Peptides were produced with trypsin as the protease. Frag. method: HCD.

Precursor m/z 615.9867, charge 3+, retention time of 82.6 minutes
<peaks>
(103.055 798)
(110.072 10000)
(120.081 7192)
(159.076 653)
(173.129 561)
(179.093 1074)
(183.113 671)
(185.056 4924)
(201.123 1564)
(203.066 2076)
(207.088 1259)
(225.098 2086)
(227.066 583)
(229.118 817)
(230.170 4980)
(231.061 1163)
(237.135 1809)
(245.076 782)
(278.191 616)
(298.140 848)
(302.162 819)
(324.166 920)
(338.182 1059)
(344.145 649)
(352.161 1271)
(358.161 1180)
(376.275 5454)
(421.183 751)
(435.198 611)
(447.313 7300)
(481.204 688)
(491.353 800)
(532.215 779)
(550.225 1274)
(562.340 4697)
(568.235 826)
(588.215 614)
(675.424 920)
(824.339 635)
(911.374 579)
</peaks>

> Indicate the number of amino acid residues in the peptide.
A total of 14 residues.

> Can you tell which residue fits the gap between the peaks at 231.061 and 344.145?
The residue matching the gap of 113.084 is leucine or isoleucine (L/I), residue mass 113.084.

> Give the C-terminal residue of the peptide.
Lysine, written K.

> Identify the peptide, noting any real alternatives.
DDIEDVHSLFLDAK[TMT6plex] [secure]

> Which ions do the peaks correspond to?
110.072 imm. H
120.081 imm. F
173.129 int SL-CO
183.113 int SL-H2O
201.123 int SL
203.066 a2
207.088 int HS-H2O
225.098 int HS
227.066 int ED-H2O
229.118 int DI
230.170 tag ion
231.061 b2
237.135 int VH
245.076 int ED
324.166 int VHS
338.182 int HSL
344.145 b3
352.161 int DVH
358.161 int DIE
376.275 y1
447.313 y2
481.204 int EDVH
562.340 y3
588.215 b5
675.424 y4
824.339 b7
911.374 b8

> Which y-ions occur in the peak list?
y1, y2, y3 and y4.

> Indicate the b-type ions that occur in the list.
b2, b3, b5, b7 and b8.

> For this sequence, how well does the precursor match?
Referenced to the computed m/z of 615.9859, the error is +1.3 ppm.